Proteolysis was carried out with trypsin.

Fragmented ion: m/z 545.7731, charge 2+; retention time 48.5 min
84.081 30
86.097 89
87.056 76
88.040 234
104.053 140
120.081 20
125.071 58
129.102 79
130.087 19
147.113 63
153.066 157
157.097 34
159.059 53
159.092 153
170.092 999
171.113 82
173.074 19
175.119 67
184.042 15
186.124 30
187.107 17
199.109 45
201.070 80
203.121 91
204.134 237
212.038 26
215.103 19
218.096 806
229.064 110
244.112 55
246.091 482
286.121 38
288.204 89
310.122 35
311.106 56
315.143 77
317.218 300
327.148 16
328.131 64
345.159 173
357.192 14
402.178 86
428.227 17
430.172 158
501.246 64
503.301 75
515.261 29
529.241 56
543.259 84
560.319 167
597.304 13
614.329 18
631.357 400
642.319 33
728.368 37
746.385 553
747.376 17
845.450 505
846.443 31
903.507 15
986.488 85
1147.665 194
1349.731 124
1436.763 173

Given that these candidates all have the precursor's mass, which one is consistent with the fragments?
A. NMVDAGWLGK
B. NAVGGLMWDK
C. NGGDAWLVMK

The answer is A, NMVDAGWLGK.

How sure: firm, 99%
Assigned peaks: imm. K-17 (84.081), imm. L/I (86.097), a1 (87.056), imm. D (88.040), imm. M (104.053), y1-18 (129.102), y1-17 (130.087), y1 (147.113), imm. W (159.092), internal LG (171.113), y2-18 (186.124), y2-17 (187.107), y2 (204.134), internal VD (215.103), a2 (218.096), b2-17 (229.064), b2 (246.091), internal AGW (315.143), y3 (317.218), b3-18 (327.148), b3-17 (328.131), b3 (345.159), internal GWL (357.192), internal AGWL (428.227), internal DAGW (430.172), y4 (503.301), y5 (560.319), y6-17 (614.329), y6 (631.357), y7-18 (728.368), y7 (746.385), y8 (845.450)